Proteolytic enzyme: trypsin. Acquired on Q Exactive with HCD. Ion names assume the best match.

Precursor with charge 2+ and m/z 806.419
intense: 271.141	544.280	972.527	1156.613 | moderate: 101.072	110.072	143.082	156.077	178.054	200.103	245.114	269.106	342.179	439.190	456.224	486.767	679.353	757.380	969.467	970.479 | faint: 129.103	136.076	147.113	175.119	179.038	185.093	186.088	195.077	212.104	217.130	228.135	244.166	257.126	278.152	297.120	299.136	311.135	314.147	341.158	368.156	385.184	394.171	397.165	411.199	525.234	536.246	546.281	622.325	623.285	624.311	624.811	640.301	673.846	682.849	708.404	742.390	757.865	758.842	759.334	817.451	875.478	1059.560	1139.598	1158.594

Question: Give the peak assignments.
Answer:
- 156.077: y1 +H
- 341.158: y3 +GQ
- 679.353: y7
- 875.478: y9 +PV
- 972.527: y10 +P
- 486.767: y10 2+
- 1059.560: y11 +S
- 1156.613: y12 +P
- 143.082: b2 +AA
- 271.141: b3 +Q
- 342.179: b4 +A
- 456.224: b5 +N
- 640.301: b7 +PS
- 1158.594: b13
- 439.190: b5-NH3
- 536.246: b6-NH3
- 623.285: b7-NH3
- 185.093: int. PS
- 186.088: int. AN
- 200.103: int. AQ
- 212.104: int. NP
- 299.136: int. NPS
- 314.147: int. QAN
- 385.184: int. AQAN
- 411.199: int. QANP
- 101.072: imm Q
- 110.072: imm H

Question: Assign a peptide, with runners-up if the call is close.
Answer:
1) AAQANPSPPVGPALGQH - 99%

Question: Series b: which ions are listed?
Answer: b2, b3, b4, b5, b7 and b13.

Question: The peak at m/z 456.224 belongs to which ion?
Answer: The peak at m/z 456.224 is b5: the first 5 residues (AAQAN), charge 1+.

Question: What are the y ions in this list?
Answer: y1, y3, y7, y9, y10, y11 and y12.